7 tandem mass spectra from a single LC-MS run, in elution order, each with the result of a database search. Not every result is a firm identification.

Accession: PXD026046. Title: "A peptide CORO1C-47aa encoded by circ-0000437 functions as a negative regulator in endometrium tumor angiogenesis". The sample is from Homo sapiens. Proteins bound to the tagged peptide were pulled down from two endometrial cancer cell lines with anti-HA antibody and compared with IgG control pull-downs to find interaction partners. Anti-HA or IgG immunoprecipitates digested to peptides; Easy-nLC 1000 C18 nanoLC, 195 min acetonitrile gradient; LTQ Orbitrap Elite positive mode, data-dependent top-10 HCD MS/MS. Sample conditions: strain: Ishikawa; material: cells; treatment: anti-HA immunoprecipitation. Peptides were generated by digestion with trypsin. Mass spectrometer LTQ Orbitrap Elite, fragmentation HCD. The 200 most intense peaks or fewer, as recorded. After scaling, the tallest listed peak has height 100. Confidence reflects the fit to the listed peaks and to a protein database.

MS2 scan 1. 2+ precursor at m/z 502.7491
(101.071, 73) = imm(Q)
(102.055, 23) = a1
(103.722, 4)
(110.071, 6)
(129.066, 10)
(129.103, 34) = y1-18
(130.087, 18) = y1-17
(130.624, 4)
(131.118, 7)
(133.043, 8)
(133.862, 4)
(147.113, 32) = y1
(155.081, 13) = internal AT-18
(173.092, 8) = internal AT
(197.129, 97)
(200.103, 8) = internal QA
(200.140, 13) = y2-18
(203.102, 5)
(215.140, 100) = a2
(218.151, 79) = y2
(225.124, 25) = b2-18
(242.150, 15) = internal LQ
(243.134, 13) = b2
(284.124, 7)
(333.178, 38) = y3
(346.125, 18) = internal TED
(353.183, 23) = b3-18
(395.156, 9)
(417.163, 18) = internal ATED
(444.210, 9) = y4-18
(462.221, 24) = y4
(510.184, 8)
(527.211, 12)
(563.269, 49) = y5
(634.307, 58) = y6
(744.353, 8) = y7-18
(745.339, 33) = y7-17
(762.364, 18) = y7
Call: ELQATEDAK (99%)
Modified residues: none; Calculated monoisotopic mass: 1003.4822 Da; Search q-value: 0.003; Cleavage: one end was not made by the enzyme

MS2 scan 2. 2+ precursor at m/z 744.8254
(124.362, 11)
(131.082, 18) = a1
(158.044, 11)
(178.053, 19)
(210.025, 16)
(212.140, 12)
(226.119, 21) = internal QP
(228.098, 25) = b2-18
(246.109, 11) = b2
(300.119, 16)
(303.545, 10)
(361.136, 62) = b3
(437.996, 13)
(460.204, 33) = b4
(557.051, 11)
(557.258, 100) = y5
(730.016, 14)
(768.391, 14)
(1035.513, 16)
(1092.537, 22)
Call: (+57.02)-TSDVNETQPPQSE (40%)

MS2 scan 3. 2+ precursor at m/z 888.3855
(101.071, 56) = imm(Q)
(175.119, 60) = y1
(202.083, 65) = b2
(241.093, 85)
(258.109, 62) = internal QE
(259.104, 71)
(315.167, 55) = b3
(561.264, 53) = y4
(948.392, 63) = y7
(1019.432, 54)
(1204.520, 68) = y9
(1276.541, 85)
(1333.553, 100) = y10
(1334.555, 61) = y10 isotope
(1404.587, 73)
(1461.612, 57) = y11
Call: NSLQEQQEEEEE(+57.02)AR (35%); else NSLQEQQEEEE(+57.02)EAR (30%)
Localization is not certain.

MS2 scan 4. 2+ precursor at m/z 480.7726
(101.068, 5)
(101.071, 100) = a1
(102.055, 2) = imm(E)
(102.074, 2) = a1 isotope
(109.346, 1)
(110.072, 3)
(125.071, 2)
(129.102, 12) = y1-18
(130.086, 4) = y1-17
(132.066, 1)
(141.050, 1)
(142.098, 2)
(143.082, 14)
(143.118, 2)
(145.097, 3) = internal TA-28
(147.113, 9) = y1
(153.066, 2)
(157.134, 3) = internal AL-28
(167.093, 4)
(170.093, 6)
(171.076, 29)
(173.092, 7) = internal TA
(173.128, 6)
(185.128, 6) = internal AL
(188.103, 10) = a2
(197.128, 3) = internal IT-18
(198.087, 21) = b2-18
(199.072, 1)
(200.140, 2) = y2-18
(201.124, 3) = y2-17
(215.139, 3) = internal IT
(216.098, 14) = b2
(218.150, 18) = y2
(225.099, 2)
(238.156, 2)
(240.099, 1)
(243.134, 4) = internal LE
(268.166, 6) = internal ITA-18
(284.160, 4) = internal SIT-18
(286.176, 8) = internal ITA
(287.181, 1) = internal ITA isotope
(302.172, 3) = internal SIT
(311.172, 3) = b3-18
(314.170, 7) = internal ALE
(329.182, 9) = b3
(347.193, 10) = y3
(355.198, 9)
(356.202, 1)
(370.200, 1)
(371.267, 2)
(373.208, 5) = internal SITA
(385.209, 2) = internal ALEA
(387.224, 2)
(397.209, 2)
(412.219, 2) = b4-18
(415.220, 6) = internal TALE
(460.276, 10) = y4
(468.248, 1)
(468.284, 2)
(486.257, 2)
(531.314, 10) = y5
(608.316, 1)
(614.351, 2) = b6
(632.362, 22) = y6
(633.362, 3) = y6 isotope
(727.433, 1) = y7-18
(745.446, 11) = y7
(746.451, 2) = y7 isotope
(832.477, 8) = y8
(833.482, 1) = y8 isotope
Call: (+57.02)-ASITALEAK (85%)
Modified residues: carbamidomethylation on the N-terminus; Calculated monoisotopic mass: 959.5288 Da; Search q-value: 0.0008; Protein match: Myosin-9 (MYH9, P35579); Species: Homo sapiens

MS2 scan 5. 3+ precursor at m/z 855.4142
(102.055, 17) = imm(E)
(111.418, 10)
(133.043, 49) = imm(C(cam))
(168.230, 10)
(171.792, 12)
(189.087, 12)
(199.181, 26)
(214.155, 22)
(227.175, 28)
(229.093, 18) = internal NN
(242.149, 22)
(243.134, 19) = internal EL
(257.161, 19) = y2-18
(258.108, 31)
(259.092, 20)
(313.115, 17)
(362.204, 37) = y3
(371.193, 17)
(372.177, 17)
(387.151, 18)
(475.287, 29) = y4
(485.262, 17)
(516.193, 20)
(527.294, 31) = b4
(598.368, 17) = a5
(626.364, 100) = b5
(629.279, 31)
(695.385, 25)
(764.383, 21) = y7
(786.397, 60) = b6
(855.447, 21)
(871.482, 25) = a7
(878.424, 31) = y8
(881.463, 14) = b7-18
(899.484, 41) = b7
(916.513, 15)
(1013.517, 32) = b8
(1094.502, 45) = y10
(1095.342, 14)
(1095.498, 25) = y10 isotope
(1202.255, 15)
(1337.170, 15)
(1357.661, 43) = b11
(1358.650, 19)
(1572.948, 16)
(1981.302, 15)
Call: (+57.02)-RAELVC(+57.02)LNNTEISENSSDLSQK (60%); else RAE(+57.02)LVC(+57.02)LNNTEISENSSDLSQK (10%)
Localization is not certain.

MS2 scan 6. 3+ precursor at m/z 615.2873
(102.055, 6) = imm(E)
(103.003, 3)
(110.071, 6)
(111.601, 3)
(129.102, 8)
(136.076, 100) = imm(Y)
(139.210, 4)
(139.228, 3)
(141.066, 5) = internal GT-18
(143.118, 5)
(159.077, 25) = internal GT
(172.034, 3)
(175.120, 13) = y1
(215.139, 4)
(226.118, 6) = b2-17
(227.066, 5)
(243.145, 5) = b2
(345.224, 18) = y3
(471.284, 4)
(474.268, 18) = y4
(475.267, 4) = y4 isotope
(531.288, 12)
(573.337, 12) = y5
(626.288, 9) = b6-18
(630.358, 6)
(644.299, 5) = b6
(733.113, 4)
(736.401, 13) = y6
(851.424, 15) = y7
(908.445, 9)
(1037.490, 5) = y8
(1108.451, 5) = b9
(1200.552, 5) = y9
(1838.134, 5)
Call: NKDQGTYE(+57.02)DYVEGLR (45%); else NKDQGTYED(+57.02)YVEGLR (30%)
Localization is not certain.

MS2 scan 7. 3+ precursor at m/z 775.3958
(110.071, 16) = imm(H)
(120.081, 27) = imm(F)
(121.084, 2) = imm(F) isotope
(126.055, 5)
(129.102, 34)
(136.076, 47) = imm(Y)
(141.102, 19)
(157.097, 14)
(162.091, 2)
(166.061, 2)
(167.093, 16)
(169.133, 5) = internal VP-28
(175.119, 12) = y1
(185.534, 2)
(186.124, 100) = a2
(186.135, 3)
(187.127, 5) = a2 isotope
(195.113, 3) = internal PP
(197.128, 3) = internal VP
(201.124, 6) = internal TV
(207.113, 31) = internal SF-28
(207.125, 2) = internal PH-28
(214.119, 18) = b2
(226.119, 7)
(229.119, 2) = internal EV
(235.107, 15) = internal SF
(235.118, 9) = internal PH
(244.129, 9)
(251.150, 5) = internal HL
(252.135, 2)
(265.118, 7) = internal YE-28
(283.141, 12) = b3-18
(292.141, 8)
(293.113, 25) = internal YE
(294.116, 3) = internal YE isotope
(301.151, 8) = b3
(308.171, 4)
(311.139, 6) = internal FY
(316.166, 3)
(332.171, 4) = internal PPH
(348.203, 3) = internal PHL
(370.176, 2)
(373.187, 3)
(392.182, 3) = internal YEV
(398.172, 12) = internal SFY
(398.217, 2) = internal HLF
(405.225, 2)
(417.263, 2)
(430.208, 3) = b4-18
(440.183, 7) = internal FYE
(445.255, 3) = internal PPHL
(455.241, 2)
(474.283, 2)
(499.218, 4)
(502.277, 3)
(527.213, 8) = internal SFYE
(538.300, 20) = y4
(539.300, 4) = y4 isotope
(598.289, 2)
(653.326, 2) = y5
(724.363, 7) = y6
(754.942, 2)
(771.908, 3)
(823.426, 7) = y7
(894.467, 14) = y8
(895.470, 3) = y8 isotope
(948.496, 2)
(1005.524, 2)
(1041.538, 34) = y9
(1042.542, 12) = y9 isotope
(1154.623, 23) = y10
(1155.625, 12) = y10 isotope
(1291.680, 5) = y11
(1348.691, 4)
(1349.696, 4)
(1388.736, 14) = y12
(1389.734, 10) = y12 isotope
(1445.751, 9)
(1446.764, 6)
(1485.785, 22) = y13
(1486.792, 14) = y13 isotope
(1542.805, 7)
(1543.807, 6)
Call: (+57.02)-GVSFYEVPPHLFAVADTVYR (35%); else GVSFYEVPPH(+57.02)LFAVADTVYR (30%)
Localization is not certain.